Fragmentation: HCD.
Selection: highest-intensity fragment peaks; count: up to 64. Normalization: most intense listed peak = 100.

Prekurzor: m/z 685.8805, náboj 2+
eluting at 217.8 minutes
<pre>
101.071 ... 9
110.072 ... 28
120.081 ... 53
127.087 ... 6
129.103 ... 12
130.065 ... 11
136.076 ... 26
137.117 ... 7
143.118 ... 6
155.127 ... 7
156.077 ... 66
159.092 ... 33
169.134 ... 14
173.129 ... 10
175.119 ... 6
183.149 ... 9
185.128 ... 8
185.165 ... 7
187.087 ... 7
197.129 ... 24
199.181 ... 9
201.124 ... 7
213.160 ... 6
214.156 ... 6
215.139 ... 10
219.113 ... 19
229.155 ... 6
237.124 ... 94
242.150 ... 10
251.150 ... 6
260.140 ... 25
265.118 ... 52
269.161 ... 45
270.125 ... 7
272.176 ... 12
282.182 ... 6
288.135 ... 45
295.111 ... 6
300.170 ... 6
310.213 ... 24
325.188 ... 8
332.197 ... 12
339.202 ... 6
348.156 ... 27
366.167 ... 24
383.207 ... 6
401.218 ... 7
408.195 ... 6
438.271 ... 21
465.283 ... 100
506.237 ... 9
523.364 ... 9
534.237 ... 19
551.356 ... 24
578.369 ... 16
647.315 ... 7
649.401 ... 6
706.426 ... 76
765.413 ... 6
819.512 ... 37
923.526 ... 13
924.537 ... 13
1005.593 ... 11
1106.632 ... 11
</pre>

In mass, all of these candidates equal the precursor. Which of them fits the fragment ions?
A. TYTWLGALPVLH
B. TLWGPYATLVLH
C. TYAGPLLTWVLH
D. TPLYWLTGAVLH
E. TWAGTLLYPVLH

Option A. How many b and y ions does each candidate match? 11 for A, 4 for B, 4 for C, 2 for D and 4 for E.

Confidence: confident, 99%
Fragment ions: 110.072 Imm-H; 136.076 Imm-Y; 156.077 y1; 159.092 Imm-W; 169.134 int PV-CO; 185.128 int AL; 185.165 int VL-CO; 197.129 int PV; 213.160 int VL; 237.124 a2; 242.150 int LGA; 251.150 y2-H2O; 260.140 int TW-CO; 265.118 b2; 269.161 y2; 270.125 int TW-H2O; 272.176 int WL-CO; 282.182 int ALP; 288.135 int TW; 300.170 int WL; 310.213 int LPV; 339.202 int GALP; 348.156 b3-H2O; 366.167 b3; 383.207 int TWL-H2O; 401.218 int TWL; 465.283 y4; 534.237 b4-H2O; 578.369 y5; 647.315 b5-H2O; 649.401 y6; 706.426 y7; 819.512 y8; 1005.593 y9; 1106.632 y10